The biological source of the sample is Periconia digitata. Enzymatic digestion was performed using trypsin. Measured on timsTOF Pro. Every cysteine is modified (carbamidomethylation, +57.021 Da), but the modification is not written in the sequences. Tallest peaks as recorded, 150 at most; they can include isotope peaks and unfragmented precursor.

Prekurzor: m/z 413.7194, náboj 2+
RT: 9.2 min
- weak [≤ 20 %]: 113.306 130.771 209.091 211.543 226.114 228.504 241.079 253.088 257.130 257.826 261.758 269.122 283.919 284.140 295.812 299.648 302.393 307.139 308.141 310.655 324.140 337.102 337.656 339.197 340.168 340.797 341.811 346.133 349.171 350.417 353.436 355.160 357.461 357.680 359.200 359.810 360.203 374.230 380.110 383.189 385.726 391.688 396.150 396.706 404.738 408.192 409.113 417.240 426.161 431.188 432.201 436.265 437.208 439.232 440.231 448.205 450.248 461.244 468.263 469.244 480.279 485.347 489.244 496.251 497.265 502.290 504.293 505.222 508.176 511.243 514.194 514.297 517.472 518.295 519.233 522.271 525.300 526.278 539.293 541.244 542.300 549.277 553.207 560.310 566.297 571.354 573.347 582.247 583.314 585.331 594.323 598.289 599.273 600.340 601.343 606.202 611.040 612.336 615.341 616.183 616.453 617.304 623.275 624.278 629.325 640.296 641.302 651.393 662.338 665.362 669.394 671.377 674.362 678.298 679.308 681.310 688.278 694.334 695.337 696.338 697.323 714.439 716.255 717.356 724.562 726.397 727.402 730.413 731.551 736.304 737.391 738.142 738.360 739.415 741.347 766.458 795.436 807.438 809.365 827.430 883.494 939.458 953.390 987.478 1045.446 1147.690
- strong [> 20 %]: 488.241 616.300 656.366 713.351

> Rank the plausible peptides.
1. LPQEPSR: 0.98

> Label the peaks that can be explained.
359.200 y3, 488.241 y4, 616.300 y5, 713.351 y6, 339.197 b3, 598.289 y5-H2O, 599.273 y5-NH3, 299.648 y5-H2O²⁺, 696.338 y6-NH3, 355.160 int(PQE), 360.203 y3 iso1, 489.244 y4 iso1, 617.304 y5 iso1